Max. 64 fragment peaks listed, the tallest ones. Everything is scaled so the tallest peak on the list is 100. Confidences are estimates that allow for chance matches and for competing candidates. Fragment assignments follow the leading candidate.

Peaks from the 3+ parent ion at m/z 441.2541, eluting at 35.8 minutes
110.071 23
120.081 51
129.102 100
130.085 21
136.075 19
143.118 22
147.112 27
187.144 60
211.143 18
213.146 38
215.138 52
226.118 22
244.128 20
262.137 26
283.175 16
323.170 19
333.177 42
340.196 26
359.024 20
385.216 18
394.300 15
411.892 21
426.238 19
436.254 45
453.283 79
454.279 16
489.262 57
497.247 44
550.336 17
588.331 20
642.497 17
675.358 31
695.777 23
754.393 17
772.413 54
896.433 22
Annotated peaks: {"y1": 147.112, "y2": 262.137, "y3": 333.177, "y5": 489.262, "y6": 588.331, "y7": 675.358, "y8": 772.413, "b3": 340.196, "b4": 453.283, "b5": 550.336, "y1-18": 129.102, "y1-17": 130.085, "y2-18": 244.128, "y8-18": 754.393, "y9-18^2+": 426.238, "b2-17": 226.118, "b3-17": 323.170, "b4-17": 436.254, "int. PL": 211.143}
Assignment: KNPLPPSVGVADK
Reliability: confident, 99%
Next best: n/a
Mods: none; Theoretical neutral mass: 1320.7402 Da; Cleavages seen: 9 of 12; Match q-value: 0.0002; Source protein: SERPINE1 mRNA-binding protein 1 (Serbp1, Q9CY58); Residues: 79-91; Taxon: Mus musculus; Measured neutral mass: 1320.740 Da

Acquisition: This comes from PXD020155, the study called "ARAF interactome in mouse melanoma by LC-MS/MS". Sample from Mus musculus. Sample details: strain: NRAS-mutated mouse melanoma cells; material: cultured melanoma cells; medium: HAM F-12 with 10% fetal bovine serum; extract: anti-ARAF immunoprecipitation, on-bead tryptic digest. The protease used was trypsin. The measurements used Q Exactive HF-X as the mass spectrometer and HCD for fragmentation.